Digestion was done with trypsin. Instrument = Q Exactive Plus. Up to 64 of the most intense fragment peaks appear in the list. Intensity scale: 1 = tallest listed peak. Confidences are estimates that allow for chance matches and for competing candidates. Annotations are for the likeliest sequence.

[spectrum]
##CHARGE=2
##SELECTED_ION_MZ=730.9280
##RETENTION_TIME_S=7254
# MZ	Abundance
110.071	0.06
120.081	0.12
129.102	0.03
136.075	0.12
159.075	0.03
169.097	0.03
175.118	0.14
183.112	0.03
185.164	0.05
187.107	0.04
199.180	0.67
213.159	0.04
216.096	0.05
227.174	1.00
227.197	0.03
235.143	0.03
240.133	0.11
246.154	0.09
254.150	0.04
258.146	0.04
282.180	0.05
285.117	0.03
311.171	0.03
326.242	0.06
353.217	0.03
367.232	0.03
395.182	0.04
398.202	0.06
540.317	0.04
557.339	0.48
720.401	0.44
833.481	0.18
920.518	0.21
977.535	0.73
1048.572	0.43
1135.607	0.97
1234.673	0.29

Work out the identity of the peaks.
immonium Y	136.075
internal SA	159.075
internal VS-H2O	169.097
y1	175.118
internal LV-CO	185.164
internal VS	187.107
a2	199.180
internal LV	213.159
internal SAG	216.096
b2	227.174
internal VSA-H2O	240.133
y2	246.154
internal VSA	258.146
b3	326.242
y5	557.339
y6	720.401
y7	833.481
y8	920.518
y9	977.535
y10	1048.572
y11	1135.607
y12	1234.673

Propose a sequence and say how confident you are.
1. LLVSAGSLYPTIAR (high)

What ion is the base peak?
Assignment for m/z 227.174: b2, i.e. the first 2 residues (LL), charge 1+.

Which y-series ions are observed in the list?
y1, y2, y5, y6, y7, y8, y9, y10, y11 and y12.

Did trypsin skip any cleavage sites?
None.